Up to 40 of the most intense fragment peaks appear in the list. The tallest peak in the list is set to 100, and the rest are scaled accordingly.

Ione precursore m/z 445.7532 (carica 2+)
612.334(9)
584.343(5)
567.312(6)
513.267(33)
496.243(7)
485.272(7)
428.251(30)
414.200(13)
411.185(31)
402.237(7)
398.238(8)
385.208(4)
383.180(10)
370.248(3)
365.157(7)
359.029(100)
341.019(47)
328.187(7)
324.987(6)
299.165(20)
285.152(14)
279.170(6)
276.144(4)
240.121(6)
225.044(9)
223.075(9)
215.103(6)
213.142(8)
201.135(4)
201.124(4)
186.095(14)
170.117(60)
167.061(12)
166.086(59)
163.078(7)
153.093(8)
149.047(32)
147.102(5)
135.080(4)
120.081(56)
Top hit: VDIGQVIF
Estimated confidence: very strong, 99%
Formula: C42H67N9O12; Precursor error: +1.0 ppm; Matched intensity: 32%; Peptide ends: one end was not made by the enzyme; Order not fixed by the main ion series: V1-D2
Ions assigned:
y1 166.086
Imm-F 120.081
b5 513.267
int. DIGQ 414.200
b6 612.334
int. IGQV 398.238
b5-NH3 496.243
a5 485.272
b3 328.187
y2 279.170
b2 215.103
a6 584.343
b4 385.208

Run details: The protease used was trypsin.